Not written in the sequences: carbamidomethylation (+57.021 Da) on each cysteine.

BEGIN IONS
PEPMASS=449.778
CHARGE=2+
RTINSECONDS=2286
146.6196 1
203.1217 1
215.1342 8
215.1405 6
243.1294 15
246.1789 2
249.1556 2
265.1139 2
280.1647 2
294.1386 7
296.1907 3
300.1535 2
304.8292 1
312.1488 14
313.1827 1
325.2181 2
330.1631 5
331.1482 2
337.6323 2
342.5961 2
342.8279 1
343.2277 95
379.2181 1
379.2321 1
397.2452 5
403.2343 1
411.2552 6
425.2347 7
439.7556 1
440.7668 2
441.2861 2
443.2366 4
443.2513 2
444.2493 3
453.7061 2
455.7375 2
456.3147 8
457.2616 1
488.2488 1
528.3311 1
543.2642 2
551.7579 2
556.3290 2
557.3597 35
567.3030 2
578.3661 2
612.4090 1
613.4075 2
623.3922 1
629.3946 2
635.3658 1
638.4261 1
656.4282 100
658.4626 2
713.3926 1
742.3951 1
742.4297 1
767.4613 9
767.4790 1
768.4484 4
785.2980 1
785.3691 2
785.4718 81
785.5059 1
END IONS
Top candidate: IEVTIPVK
Confidence in the match: 0.99
Formula: C42H75N9O12
Theoretical neutral mass: 897.5535 Da
Cleavages seen: 6 of 7
Precursor neutral mass: 897.541 Da
Ion assignments: 215.14: a2 | 243.13: b2 | 246.18: y2 | 325.22: y3-H2O | 330.16: internal EVT | 343.23: y3 | 411.26: internal VTIP | 425.23: b4-H2O | 443.25: b4 | 456.31: y4 | 528.33: a5 | 556.33: b5 | 557.36: y5 | 635.37: b6-H2O | 638.43: y6-H2O | 656.43: y6 | 767.46: y7-H2O | 768.45: y7-NH3 | 785.47: y7

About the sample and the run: Protease for the digest: trypsin.